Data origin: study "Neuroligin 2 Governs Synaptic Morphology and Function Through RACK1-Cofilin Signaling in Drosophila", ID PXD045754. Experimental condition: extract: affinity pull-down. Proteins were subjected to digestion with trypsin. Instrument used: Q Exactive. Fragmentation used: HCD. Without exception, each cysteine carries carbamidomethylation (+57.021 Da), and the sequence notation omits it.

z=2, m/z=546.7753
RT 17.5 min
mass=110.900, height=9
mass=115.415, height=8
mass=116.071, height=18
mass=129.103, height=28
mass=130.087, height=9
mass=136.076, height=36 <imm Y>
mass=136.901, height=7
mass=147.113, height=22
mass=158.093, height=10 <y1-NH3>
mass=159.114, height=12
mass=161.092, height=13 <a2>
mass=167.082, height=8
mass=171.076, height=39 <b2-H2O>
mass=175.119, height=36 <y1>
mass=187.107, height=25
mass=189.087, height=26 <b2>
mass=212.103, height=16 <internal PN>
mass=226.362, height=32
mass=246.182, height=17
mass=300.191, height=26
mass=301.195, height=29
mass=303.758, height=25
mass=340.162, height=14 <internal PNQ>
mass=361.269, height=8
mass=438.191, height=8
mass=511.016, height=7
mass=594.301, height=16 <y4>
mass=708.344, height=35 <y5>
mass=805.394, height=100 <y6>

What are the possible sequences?
STVPNQYQR, confident

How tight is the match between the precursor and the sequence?
The expected m/z is 546.7753, making the error +0.1 ppm.

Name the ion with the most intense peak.
For m/z 805.394, the assignment is y6: the last 6 residues (PNQYQR), charge 1+.

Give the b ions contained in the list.
b2.

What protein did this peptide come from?
Z band alternatively spliced PDZ-motif protein 66, isoform O (Zasp66, E1JI74), residues 309 to 317.